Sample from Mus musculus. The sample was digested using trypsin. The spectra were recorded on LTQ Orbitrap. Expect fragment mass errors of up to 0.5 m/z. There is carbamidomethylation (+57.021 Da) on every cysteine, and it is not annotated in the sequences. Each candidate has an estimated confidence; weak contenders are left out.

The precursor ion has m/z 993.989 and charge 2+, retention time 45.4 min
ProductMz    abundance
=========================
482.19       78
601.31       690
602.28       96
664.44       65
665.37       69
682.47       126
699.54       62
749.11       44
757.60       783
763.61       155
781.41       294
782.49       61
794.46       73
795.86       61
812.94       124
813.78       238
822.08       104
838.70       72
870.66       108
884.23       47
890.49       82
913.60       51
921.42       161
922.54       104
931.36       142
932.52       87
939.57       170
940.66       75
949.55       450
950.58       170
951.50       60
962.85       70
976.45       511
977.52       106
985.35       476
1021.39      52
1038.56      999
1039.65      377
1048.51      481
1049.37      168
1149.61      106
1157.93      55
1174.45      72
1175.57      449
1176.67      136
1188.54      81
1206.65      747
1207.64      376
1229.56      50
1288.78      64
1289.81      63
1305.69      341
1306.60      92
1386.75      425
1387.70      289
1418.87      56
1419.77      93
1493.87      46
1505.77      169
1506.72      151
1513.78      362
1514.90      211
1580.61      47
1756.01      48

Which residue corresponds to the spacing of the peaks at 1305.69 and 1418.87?
Gap 113.18: leucine or isoleucine (L/I), residue mass 113.08.

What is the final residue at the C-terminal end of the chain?
Arginine, written R.

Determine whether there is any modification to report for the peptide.
Yes. What should be reported: a heavy SILAC label on R18.

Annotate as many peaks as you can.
[(482.19, "b5"), (664.44, "b7-H2O"), (665.37, "b7-NH3"), (682.47, "b7"), (781.41, "b8"), (782.49, "b8 13C"), (812.94, "y14-H2O^2"), (822.08, "y14^2"), (921.42, "b10-H2O"), (922.54, "b10-H2O 13C"), (939.57, "b10"), (940.66, "b10 13C"), (951.50, "y7"), (985.35, "precursor-H2O^2"), (1048.51, "y8"), (1049.37, "y8 13C"), (1149.61, "y9"), (1188.54, "y10-H2O"), (1206.65, "y10"), (1207.64, "y10 13C"), (1288.78, "y11-NH3"), (1289.81, "y11-NH3 13C"), (1305.69, "y11"), (1306.60, "y11 13C"), (1418.87, "y12"), (1493.87, "b14"), (1505.77, "y13"), (1506.72, "y13 13C")]

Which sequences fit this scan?
TTAAHSLVGTPYYMSPER[Label:13C(6)] - 0.99

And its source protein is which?
Serine/threonine-protein kinase Nek6 (Nek6, Q9ES70), residues 201 to 218; the same sequence is also encoded elsewhere (other genes: 1).

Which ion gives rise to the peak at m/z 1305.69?
mz=1305.69; ion=y11; description=the last 11 residues (VGTPYYMSPER), charge 1+

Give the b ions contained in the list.
b5, b7, b8, b10 and b14.